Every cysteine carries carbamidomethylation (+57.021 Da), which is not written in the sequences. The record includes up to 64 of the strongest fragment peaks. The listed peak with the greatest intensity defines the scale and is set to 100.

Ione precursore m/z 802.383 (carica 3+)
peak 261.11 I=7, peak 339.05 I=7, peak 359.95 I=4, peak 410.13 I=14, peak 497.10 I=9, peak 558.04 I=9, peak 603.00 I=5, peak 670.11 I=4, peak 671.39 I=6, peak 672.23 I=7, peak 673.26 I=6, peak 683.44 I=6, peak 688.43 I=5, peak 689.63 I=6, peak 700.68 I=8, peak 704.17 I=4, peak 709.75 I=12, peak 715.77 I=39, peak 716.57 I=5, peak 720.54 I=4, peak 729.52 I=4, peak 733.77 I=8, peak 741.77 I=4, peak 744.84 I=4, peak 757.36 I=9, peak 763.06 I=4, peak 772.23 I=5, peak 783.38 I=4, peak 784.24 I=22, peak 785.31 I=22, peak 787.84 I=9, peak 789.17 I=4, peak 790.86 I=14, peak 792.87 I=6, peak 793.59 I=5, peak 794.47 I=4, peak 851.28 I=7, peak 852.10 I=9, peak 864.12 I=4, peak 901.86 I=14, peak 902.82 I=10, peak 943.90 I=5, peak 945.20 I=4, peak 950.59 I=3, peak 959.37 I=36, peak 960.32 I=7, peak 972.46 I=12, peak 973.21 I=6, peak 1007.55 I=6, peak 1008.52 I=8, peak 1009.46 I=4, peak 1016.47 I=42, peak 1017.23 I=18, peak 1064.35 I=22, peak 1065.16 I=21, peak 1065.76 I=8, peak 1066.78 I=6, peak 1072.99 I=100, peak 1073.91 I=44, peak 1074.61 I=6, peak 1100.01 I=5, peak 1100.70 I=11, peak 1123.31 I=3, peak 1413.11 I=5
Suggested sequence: FILNDTSTINNESSSVENQHR
P(correct): 90%
Other candidates: -
Mods: none
Molecular formula: C99H157N31O39
Theoretical neutral mass: 2404.1255 Da
Organism: Ceratopteris richardii
Peak labels: 1072.99 (y19²⁺), 1016.47 (y18²⁺), 715.77 (y19³⁺), 959.37 (y17²⁺), 1064.35 (y19-H2O²⁺ or y19-NH3²⁺), 901.86 (y16²⁺), 757.36 (y13²⁺), 261.11 (b2), 683.44 (y5), 704.17 (b6)

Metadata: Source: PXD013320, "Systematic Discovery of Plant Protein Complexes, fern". Species: Ceratopteris richardii. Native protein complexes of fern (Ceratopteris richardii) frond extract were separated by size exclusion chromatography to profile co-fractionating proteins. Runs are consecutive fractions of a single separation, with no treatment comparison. Sample conditions: run type: fraction series; material: frond extract; extract: native extract, size exclusion chromatography. The proteins were cleaved with trypsin. MS instrument: Orbitrap Fusion. Fragment masses are of low resolution, good to about 0.5 m/z.